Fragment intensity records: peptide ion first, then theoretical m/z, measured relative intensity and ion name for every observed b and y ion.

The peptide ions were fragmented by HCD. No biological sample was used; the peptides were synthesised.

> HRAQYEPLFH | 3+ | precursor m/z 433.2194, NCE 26
• 147.587 → 33 [b2++]
• 156.077 → 1000 [y1]
• 247.135 → 174 [b4++]
• 257.145 → 112 [y4++]
• 294.167 → 17 [b2]
• 303.145 → 249 [y2]
• 328.667 → 199 [b5++]
• 393.188 → 744 [b6++]
• 416.229 → 38 [y3]
• 441.714 → 641 [b7++]
• 493.263 → 131 [b4]
• 498.257 → 307 [b8++]
• 513.282 → 475 [y4]
• 571.791 → 182 [b9++]
• 580.796 → 77 [y9++]
• 642.325 → 23 [y5]
• 656.326 → 92 [b5]
• 785.369 → 218 [b6]
• 805.388 → 33 [y6]
• 995.506 → 169 [b8]

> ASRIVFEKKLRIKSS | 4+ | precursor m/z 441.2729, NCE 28
• 106.050 → 445 [y1]
• 159.076 → 70 [b2]
• 193.082 → 124 [y2]
• 264.169 → 84 [b5++]
• 315.178 → 188 [b3]
• 320.550 → 124 [y8+++]
• 337.703 → 35 [b6++]
• 363.564 → 42 [y9+++]
• 412.587 → 372 [y10+++]
• 416.274 → 201 [y7++]
• 428.262 → 365 [b4]
• 443.610 → 38 [b11+++]
• 445.610 → 73 [y11+++]
• 480.322 → 462 [y8++]
• 483.305 → 54 [y12+++]
• 524.003 → 390 [b13+++]
• 527.330 → 551 [b5]
• 530.319 → 94 [b9++]
• 535.338 → 155 [y13+++]
• 544.843 → 495 [y9++]
• 553.014 → 322 [b14+++]
• 564.349 → 645 [y14+++]
• 618.377 → 1000 [y10++]
• 667.911 → 56 [y11++]
• 674.398 → 167 [b6]
• 703.446 → 99 [y6]
• 803.441 → 158 [b7]
• 831.541 → 73 [y7]

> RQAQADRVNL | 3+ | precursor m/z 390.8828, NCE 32
• 132.102 → 449 [y1]
• 285.167 → 1000 [b2]
• 356.204 → 785 [b3]
• 413.718 → 688 [b7++]
• 484.263 → 281 [b4]
• 501.314 → 197 [y4]
• 520.273 → 378 [b9++]
• 616.341 → 432 [y5]
• 670.327 → 299 [b6]
• 687.378 → 983 [y6]

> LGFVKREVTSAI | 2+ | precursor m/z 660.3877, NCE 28
• 132.102 → 100 [y1]
• 171.113 → 58 [b2]
• 203.139 → 144 [y2]
• 290.171 → 62 [y3]
• 318.181 → 245 [b3]
• 391.219 → 79 [y4]
• 415.748 → 16 [b7++]
• 417.250 → 69 [b4]
• 452.267 → 23 [y8++]
• 465.282 → 99 [b8++]
• 490.287 → 21 [y5]
• 501.801 → 140 [y9++]
• 515.806 → 281 [b9++]
• 559.322 → 335 [b10++]
• 575.335 → 174 [y10++]
• 594.840 → 1000 [b11++]
• 603.846 → 585 [y11++]
• 701.446 → 39 [b6]
• 775.431 → 99 [y7]
• 830.488 → 45 [b7]
• 903.526 → 165 [y8]
• 929.557 → 152 [b8]
• 1002.594 → 92 [y9]
• 1030.604 → 61 [b9]
• 1117.636 → 34 [b10]
• 1149.663 → 15 [y10]
• 1188.674 → 56 [b11]
• 1206.684 → 33 [y11]

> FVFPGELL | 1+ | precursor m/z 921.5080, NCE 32
• 132.102 → 48 [y1]
• 245.186 → 106 [y2]
• 247.144 → 312 [b2]
• 374.229 → 22 [y3]
• 394.213 → 41 [b3]
• 431.250 → 20 [y4]
• 491.265 → 14 [b4]
• 528.303 → 1000 [y5]
• 548.287 → 14 [b5]
• 675.371 → 271 [y6]
• 677.329 → 25 [b6]
• 790.413 → 14 [b7]

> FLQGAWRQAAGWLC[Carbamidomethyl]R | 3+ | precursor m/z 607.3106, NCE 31
• 175.119 → 53 [y1]
• 261.160 → 98 [b2]
• 335.150 → 17 [y2]
• 389.218 → 22 [b3]
• 448.234 → 40 [y3]
• 559.288 → 32 [y9++]
• 634.313 → 20 [y4]
• 652.327 → 104 [y10++]
• 687.846 → 70 [y11++]
• 691.334 → 112 [y5]
• 716.357 → 756 [y12++]
• 762.372 → 70 [y6]
• 780.386 → 1000 [y13++]
• 833.409 → 24 [y7]
• 836.928 → 131 [y14++]
• 961.467 → 17 [y8]

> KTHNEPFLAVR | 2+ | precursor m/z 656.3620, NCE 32
• 175.119 → 221 [y1]
• 230.150 → 48 [b2]
• 274.187 → 38 [y2]
• 345.224 → 75 [y3]
• 367.209 → 103 [b3]
• 427.711 → 7 [b7++]
• 458.309 → 29 [y4]
• 481.252 → 36 [b4]
• 484.253 → 18 [b8++]
• 519.772 → 29 [b9++]
• 541.791 → 1000 [y9++]
• 592.315 → 389 [y10++]
• 605.377 → 36 [y5]
• 610.294 → 95 [b5]
• 702.430 → 802 [y6]
• 831.472 → 335 [y7]
• 854.416 → 8 [b7]
• 945.515 → 677 [y8]
• 967.500 → 11 [b8]
• 1038.537 → 26 [b9]
• 1082.574 → 178 [y9]
• 1137.605 → 29 [b10]
• 1183.622 → 119 [y10]

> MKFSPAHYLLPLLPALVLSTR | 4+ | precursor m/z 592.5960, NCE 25
• 238.645 → 7 [y4++]
• 260.143 → 13 [b2]
• 276.167 → 32 [y2]
• 288.179 → 19 [y5++]
• 344.721 → 15 [y6++]
• 363.199 → 171 [y3]
• 407.211 → 6 [b3]
• 428.766 → 1000 [y8++]
• 476.283 → 328 [y4]
• 485.308 → 34 [y9++]
• 494.243 → 6 [b4]
• 504.620 → 23 [b13+++]
• 536.971 → 58 [b14+++]
• 538.273 → 17 [b9++]
• 560.650 → 60 [b15+++]
• 575.351 → 276 [y5]
• 594.815 → 170 [b10++]
• 598.344 → 41 [b16+++]
• 631.367 → 16 [b17+++]
• 643.342 → 150 [b11++]
• 688.435 → 155 [y6]
• 699.884 → 655 [b12++]
• 756.426 → 716 [b13++]
• 759.472 → 99 [y7]
• 804.952 → 17 [b14++]
• 840.471 → 165 [b15++]
• 856.525 → 329 [y8]
• 897.013 → 68 [b16++]
• 946.547 → 13 [b17++]
• 969.609 → 8 [y9]
• 1075.539 → 7 [b9]
• 1188.623 → 52 [b10]
• 1398.760 → 13 [b12]

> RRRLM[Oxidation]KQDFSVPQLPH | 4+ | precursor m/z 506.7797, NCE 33
• 156.077 → 1000 [y1]
• 253.130 → 931 [y2]
• 296.166 → 742 [y5++]
• 329.199 → 13 [b7+++]
• 366.214 → 168 [y3]
• 367.542 → 48 [b8+++]
• 416.565 → 60 [b9+++]
• 445.575 → 304 [b10+++]
• 478.598 → 175 [b11+++]
• 494.272 → 74 [y4]
• 550.809 → 124 [b8++]
• 591.325 → 558 [y5]
• 591.330 → 558 [b14+++]
• 667.859 → 123 [b10++]
• 717.393 → 97 [b11++]

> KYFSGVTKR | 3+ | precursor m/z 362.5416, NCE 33
• 175.119 → 699 [y1]
• 202.634 → 90 [y3++]
• 252.169 → 32 [y4++]
• 280.679 → 78 [y5++]
• 292.166 → 30 [b2]
• 303.214 → 281 [y2]
• 324.195 → 162 [y6++]
• 397.730 → 99 [y7++]
• 404.262 → 1000 [y3]
• 439.234 → 33 [b3]
• 479.261 → 28 [y8++]
• 503.330 → 113 [y4]
• 526.266 → 17 [b4]
• 560.352 → 332 [y5]
• 583.287 → 110 [b5]
• 647.383 → 789 [y6]
• 682.356 → 8 [b6]
• 794.452 → 163 [y7]

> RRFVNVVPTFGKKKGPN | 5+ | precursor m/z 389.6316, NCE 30
• 133.061 → 107 [y1]
• 230.114 → 82 [y2]
• 280.177 → 32 [b4++]
• 287.135 → 31 [y3]
• 337.198 → 1000 [b5++]
• 364.724 → 33 [y7++]
• 386.732 → 736 [b6++]
• 415.230 → 68 [y4]
• 436.267 → 47 [b7++]
• 438.259 → 122 [y8++]
• 488.782 → 106 [y9++]
• 537.309 → 500 [y10++]
• 543.325 → 67 [y5]
• 671.420 → 26 [y6]
• 673.389 → 88 [b5]
• 728.441 → 91 [y7]
• 875.510 → 60 [y8]

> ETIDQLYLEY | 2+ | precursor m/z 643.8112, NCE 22
• 182.081 → 1000 [y1]
• 311.124 → 320 [y2]
• 424.208 → 198 [y3]
• 459.209 → 36 [b4]
• 587.267 → 276 [b5]
• 587.271 → 276 [y4]
• 700.351 → 304 [b6]
• 700.355 → 304 [y5]
• 863.415 → 463 [b7]
• 976.499 → 352 [b8]
• 1105.541 → 376 [b9]

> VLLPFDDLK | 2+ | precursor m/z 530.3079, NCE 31
• 147.113 → 33 [y1]
• 213.160 → 823 [b2]
• 260.197 → 85 [y2]
• 326.244 → 94 [b3]
• 367.690 → 238 [y6++]
• 375.224 → 32 [y3]
• 424.232 → 135 [y7++]
• 490.251 → 31 [y4]
• 637.319 → 55 [y5]
• 734.372 → 1000 [y6]
• 847.456 → 390 [y7]
• 960.540 → 56 [y8]

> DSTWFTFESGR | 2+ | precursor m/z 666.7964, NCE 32
• 175.119 → 33 [y1]
• 203.066 → 34 [b2]
• 232.140 → 30 [y2]
• 304.114 → 53 [b3]
• 319.172 → 154 [y3]
• 348.669 → 3 [y6++]
• 448.215 → 114 [y4]
• 490.193 → 22 [b4]
• 515.243 → 3 [y8++]
• 595.283 → 247 [y5]
• 637.262 → 4 [b5]
• 696.331 → 666 [y6]
• 843.400 → 1000 [y7]
• 1029.479 → 316 [y8]
• 1130.526 → 47 [y9]